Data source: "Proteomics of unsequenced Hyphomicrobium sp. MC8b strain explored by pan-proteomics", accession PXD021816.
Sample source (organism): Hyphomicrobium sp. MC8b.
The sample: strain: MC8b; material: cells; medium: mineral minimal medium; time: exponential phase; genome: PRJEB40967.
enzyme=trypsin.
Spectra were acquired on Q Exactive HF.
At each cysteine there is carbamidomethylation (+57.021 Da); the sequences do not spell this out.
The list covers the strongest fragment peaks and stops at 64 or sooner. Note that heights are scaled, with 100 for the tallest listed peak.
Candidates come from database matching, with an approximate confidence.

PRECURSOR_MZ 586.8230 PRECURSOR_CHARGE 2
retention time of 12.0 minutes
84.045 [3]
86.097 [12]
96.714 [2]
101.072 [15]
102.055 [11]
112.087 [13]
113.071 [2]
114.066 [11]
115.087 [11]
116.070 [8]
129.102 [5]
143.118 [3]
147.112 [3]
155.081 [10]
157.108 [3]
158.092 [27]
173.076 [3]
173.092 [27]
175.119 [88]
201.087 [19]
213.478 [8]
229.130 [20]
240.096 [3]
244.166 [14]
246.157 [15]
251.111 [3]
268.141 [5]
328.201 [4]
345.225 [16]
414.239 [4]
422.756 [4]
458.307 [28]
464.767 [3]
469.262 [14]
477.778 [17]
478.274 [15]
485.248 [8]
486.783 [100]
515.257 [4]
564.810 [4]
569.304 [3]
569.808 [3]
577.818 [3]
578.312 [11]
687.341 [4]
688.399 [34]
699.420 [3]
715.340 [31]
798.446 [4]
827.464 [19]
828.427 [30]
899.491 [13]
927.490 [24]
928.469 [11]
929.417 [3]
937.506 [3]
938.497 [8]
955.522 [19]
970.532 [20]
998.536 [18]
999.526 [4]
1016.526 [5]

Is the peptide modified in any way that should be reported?
None.

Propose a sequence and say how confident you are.
AEQRTEIVAR
Conf.: almost certain

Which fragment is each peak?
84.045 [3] [imm(E-H2O)]
86.097 [12] [imm(L/I)]
96.714 [2] [?]
101.072 [15] [imm(Q)]
102.055 [11] [imm(E)]
112.087 [13] [imm(R-NH3)]
113.071 [2] [?]
114.066 [11] [?]
115.087 [11] [?]
116.070 [8] [?]
129.102 [5] [?]
143.118 [3] [?]
147.112 [3] [?]
155.081 [10] [?]
157.108 [3] [y1-H2O+]
158.092 [27] [y1-NH3+]
173.076 [3] [?]
173.092 [27] [a2+]
175.119 [88] [y1+]
201.087 [19] [b2+]
213.478 [8] [?]
229.130 [20] [y2-NH3+]
240.096 [3] [?]
244.166 [14] [?]
246.157 [15] [y2+]
251.111 [3] [?]
268.141 [5] [?]
328.201 [4] [y3-NH3+]
345.225 [16] [y3+]
414.239 [4] [y7-NH3++]
422.756 [4] [y7++]
458.307 [28] [y4+]
464.767 [3] [?]
469.262 [14] [?]
477.778 [17] [y8-H2O++]
478.274 [15] [y8-NH3++]
485.248 [8] [b4+]
486.783 [100] [y8++]
515.257 [4] [EQRT internal]
564.810 [4] [?]
569.304 [3] [?]
569.808 [3] [?]
577.818 [3] [p-H2O++]
578.312 [11] [p-NH3++]
687.341 [4] [a6+]
688.399 [34] [y6+]
699.420 [3] [?]
715.340 [31] [b6+]
798.446 [4] [?]
827.464 [19] [?]
828.427 [30] [b7+]
899.491 [13] [a8+]
927.490 [24] [b8+]
928.469 [11] [?]
929.417 [3] [?]
937.506 [3] [?]
938.497 [8] [?]
955.522 [19] [y8-NH3+]
970.532 [20] [a9+]
998.536 [18] [b9+]
999.526 [4] [?]
1016.526 [5] [?]